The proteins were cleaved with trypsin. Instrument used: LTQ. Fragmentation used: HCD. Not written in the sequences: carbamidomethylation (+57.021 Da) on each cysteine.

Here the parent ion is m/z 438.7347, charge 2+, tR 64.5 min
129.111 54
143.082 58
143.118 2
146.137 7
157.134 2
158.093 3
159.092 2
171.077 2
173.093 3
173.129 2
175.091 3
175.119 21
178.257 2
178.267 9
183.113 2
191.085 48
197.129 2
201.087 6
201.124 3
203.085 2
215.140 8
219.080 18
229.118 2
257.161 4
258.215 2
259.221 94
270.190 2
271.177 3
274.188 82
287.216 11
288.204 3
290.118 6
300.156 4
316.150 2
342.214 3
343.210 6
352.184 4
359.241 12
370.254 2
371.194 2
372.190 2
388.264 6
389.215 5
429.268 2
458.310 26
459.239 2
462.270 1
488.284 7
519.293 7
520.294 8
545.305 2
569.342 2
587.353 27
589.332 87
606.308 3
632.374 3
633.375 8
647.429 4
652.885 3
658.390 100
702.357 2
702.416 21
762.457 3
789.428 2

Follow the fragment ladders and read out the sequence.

The neutral mass calculated from the precursor m/z 438.7347 and charge 2+ is 875.455 Da.

With water plus a proton (19.018) as the starting point, the y ladder from the C-terminus reads:
y1 175.119: +156.101 = R
y2 288.204: +113.085 = L/I
y3 359.241: +71.037 = A
y4 458.310: +99.069 = V
y5 587.353: +129.043 = E
y6 658.390: +71.037 = A
y7 789.428: +131.038 = M
Spacing between the final y ion and MH+: 87.03 = S

Beginning at a proton (1.007), read the b ions from the N-terminus:
b2 219.080: +218.073 = a gap that may be A + M(+15.99), or M + S (this step gives no order)
b3 290.118: +71.038 = A
b? 702.357: +412.239 = unidentified residues
From the end of the b ladder to the whole peptide (MH+, less water): 156.09 = R

The match is SMAEVALR (calculated mass 875.453 Da). The mass differences alone cannot distinguish L from I.

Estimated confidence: 99%
Peak labels: 175.119 -> y1; 288.204 -> y2; 359.241 -> y3; 458.310 -> y4; 587.353 -> y5; 658.390 -> y6; 789.428 -> y7; 219.080 -> b2; 290.118 -> b3; 702.357 -> b7; 158.093 -> y1-NH3; 271.177 -> y2-NH3; 342.214 -> y3-NH3; 569.342 -> y5-H2O; 191.085 -> a2; 300.156 -> internal AEV; 371.194 -> internal AEVA